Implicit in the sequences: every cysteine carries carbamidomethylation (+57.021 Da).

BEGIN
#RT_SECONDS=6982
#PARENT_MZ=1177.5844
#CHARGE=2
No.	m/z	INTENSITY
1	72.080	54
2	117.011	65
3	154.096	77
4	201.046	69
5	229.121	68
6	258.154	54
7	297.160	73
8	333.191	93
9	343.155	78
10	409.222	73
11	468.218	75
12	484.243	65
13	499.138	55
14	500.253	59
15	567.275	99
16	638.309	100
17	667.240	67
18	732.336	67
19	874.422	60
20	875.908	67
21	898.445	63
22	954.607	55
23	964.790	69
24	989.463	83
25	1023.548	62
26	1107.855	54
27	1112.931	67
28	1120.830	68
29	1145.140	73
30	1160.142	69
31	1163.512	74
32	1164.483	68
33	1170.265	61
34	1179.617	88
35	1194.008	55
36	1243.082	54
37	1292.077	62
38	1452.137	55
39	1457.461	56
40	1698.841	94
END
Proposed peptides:
1) EIGDAVAAFDDAGVVYESLVWK (confidence 60%)
Observed mass: 2353.154 Da
Annotated peaks: 638.309: b7-H2O | 567.275: b6-H2O | 1698.841: y15 | 333.191: y2 | 989.463: b10 | 468.218: b5-H2O | 1023.548: y8 | 874.422: b9 | 72.080: V immonium

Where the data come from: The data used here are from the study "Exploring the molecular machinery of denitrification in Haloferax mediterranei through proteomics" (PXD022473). Sample from Haloferax mediterranei ATCC 33500. The protease here was trypsin. Fragmentation mode: CID.